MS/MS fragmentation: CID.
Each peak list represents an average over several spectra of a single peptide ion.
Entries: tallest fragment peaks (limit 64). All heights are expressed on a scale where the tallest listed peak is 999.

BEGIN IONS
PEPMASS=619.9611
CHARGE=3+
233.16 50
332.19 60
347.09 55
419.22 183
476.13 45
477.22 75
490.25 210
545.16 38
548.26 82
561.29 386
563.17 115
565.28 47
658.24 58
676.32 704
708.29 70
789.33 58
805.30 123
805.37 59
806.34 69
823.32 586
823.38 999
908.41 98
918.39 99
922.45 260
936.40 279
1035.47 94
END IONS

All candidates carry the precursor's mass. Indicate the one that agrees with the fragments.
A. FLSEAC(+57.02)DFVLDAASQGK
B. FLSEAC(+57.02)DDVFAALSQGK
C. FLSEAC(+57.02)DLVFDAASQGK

Best fit: C
How many b and y ions does each candidate match? 9 for A, 6 for B and 13 for C.

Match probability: 99%
Marked peaks:
* 233.16 = a2
* 332.19 = y3
* 347.09 = int. AC(+57.02)D
* 419.22 = y4
* 476.13 = int. EAC(+57.02)D
* 477.22 = b4
* 490.25 = y5
* 548.26 = b5
* 561.29 = y6
* 676.32 = y7
* 708.29 = b6
* 805.30 = b7-H2O
* 805.37 = y8-H2O
* 823.32 = b7
* 823.38 = y8
* 908.41 = a8
* 918.39 = b8-H2O
* 922.45 = y9
* 936.40 = b8
* 1035.47 = b9